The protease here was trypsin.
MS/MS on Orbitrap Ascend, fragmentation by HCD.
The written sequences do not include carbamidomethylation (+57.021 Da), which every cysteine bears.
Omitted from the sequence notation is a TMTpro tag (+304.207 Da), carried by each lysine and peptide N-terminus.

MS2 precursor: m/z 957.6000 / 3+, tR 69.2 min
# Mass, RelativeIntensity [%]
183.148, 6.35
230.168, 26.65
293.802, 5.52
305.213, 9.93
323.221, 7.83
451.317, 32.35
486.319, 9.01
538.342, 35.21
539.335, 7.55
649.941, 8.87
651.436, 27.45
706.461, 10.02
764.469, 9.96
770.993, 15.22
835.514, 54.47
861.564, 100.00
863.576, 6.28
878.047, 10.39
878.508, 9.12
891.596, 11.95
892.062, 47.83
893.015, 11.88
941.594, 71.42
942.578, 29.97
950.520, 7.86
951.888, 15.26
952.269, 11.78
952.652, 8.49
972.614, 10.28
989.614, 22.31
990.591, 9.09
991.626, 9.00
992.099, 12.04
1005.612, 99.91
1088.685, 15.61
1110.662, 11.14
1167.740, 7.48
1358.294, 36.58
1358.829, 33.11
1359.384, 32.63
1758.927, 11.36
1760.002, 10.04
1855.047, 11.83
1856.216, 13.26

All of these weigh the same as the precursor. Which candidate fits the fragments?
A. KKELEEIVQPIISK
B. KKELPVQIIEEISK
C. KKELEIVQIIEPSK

Option: A; peptide: KKELEEIVQPIISK.

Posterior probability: 0.99
Interpreted peaks:
m/z 305.213: tag ion
m/z 451.317: y1
m/z 486.319: y6-H2O^2+
m/z 538.342: y2
m/z 649.941: b3^2+
m/z 651.436: y3
m/z 706.461: b4^2+
m/z 770.993: b5^2+
m/z 835.514: b6^2+
m/z 861.564: y5
m/z 892.062: b7^2+
m/z 941.594: b8^2+
m/z 972.614: y6-NH3
m/z 989.614: y6
m/z 1005.612: b9^2+
m/z 1088.685: y7